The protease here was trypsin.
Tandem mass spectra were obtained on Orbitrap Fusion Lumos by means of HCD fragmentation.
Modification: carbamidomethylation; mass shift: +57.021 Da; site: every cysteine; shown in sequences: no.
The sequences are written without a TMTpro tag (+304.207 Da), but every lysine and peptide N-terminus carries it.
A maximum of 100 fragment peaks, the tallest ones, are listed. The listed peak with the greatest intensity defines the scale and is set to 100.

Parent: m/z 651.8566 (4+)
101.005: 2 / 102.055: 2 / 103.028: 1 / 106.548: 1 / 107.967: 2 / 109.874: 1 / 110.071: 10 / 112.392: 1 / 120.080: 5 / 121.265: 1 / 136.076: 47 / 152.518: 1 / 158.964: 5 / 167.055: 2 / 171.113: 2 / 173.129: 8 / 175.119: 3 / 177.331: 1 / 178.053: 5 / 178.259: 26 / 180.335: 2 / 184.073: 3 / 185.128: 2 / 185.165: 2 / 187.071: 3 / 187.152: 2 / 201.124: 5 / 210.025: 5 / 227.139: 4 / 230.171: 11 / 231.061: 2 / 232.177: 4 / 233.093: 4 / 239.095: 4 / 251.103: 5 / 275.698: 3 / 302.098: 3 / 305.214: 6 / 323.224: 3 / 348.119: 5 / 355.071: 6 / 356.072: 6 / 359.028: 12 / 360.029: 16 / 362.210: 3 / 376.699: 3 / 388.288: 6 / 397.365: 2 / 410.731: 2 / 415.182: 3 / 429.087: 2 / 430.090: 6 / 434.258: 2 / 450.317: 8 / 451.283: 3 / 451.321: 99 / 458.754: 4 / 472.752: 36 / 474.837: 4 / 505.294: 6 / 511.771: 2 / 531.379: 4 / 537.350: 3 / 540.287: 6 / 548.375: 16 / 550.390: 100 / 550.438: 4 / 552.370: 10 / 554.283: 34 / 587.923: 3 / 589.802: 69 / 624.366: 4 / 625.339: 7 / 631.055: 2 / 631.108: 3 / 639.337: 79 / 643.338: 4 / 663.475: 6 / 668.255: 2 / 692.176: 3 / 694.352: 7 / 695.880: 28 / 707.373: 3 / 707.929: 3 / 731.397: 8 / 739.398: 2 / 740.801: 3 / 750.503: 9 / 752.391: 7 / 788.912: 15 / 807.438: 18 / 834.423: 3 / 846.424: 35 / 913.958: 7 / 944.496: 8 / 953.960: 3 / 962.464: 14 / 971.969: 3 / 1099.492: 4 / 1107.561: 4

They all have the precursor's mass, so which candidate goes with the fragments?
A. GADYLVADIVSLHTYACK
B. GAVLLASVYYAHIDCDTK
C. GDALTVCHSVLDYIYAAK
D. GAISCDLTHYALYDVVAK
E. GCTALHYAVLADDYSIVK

Best fit: E

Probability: 0.99
Fragment ions: 550.39 (y(2)) | 451.32 (y(1)) | 639.34 (b(9)²⁺) | 589.80 (b(8)²⁺) | 136.08 (Imm-Y) | 472.75 (b(6)²⁺) | 846.42 (b(13)²⁺) | 554.28 (b(7)²⁺) | 695.88 (b(10)²⁺) | 807.44 (b(5)) | 788.91 (b(12)²⁺) | 962.46 (b(15)-H2O²⁺) | 110.07 (Imm-H) | 750.50 (y(4)) | 173.13 (SI-CO internal) | 731.40 (b(11)²⁺) | 944.50 (b(6)) | 694.35 (b(4)) | 305.21 (cleaved tag) | 663.48 (y(3)) | 251.10 (YS internal) | 201.12 (SI internal) | 233.09 (YS-H2O internal) | 1107.56 (b(7)) | 302.10 (ADD internal) | 415.18 (LADD internal) | 187.07 (AD internal) | 275.70 (y(2)²⁺) | 171.11 (AV internal) | 185.13 (AL internal) | 231.06 (DD internal)